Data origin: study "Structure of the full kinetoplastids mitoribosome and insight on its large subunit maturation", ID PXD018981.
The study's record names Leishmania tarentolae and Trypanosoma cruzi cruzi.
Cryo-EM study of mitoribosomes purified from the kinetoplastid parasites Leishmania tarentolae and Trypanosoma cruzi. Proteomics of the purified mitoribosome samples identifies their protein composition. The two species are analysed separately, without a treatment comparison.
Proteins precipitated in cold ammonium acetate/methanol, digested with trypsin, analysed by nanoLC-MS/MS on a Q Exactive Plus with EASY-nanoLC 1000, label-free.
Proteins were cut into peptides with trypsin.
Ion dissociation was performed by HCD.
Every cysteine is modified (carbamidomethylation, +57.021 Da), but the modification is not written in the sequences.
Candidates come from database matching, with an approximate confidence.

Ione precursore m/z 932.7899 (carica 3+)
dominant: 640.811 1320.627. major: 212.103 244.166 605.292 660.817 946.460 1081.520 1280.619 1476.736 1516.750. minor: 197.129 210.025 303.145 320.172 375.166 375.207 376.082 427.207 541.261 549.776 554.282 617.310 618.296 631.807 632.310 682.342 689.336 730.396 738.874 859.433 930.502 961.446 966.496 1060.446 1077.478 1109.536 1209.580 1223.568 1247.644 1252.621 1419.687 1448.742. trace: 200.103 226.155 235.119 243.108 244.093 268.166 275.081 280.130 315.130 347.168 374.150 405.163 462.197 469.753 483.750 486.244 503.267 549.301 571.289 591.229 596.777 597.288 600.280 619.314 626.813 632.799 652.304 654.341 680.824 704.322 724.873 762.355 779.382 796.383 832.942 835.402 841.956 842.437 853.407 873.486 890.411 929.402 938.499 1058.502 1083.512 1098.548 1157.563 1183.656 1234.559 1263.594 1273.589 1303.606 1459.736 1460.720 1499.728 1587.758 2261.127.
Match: YRPHQNGIDQAPVPNYSEINQMPK (prob. 0.99)
Modified residues: none | Mass error: +1.0 ppm | Explained intensity: 83% | Bond coverage: 20 of 23 | Species: Leishmania tarentolae
Assigned peaks: int PV 197.129, int QA 200.103, int PN 212.103, y2-H2O 226.155, int PH 235.119, int QN 243.108, int DQ 244.093, y2 244.166, int APV 268.166, b2-NH3 303.145, int DQA 315.130, b2 320.172, int NQM 374.150, int PNY 375.166, y3 375.207, b7^2+ 427.207, int PNYS 462.197, b8^2+ 483.750, y4-NH3 486.244, y4 503.267, b9^2+ 541.261, b4 554.282, int PVPNY 571.289, b10-NH3^2+ 596.777, y5-NH3 600.280, b10^2+ 605.292, y5 617.310, b11-H2O^2+ 631.807, b11-H2O^2+ iso1 632.310, b11^2+ 640.811, y11-NH3^2+ 652.304, y11^2+ 660.817, b12-NH3^2+ 680.824, b5 682.342, b12^2+ 689.336, int PNYSEI 704.322, y6 730.396, b13^2+ 738.874, b6 796.383, b7-H2O 835.402, b7 853.407, y7 859.433, a8 938.499, y8 946.460, b8 966.496, b9 1081.520, y9 1109.536, b10 1209.580, y10 1223.568, a11 1252.621, b11-NH3 1263.594, b11 1280.619, y11-NH3 1303.606, y11 1320.627, y12 1419.687, a13 1448.742, b13 1476.736, y13-NH3 1499.728, y13 1516.750